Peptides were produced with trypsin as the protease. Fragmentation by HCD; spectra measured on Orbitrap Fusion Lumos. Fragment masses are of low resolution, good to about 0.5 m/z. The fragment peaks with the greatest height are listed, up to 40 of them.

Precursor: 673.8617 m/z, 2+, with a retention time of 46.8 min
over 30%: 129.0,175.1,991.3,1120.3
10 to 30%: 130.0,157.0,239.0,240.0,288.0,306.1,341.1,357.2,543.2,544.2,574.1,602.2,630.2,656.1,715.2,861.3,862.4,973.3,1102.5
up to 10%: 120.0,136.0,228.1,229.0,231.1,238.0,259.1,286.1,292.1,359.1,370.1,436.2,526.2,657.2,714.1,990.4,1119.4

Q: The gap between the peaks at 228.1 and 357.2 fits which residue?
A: The peaks are 129.1 apart, matching glutamate (E) with residue mass 129.0.

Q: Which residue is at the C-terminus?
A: That is arginine (R).

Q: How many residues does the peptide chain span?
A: Residue count: 12.

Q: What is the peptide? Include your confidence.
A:
1) VKEEFGNPSAIR 99%

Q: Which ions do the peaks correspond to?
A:
y1: 175.1
y2: 288.0
y8: 861.3
y5: 543.2
y1-H2O: 157.0
b3: 357.2
y10-NH3: 1102.5
b2: 228.1
y10: 1119.4
immonium F: 120.0
y5-NH3: 526.2
y9: 990.4
y3: 359.1

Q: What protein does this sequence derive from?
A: Uncharacterized protein ORF124 (ORF124, F1D1E7, Vibrio phage), residues 310 to 321.

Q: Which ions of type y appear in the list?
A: y1, y2, y3, y5, y8, y9 and y10.

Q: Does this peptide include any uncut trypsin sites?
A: The chain stayed uncut after K2, which makes 1.

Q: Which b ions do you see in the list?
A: b2 and b3.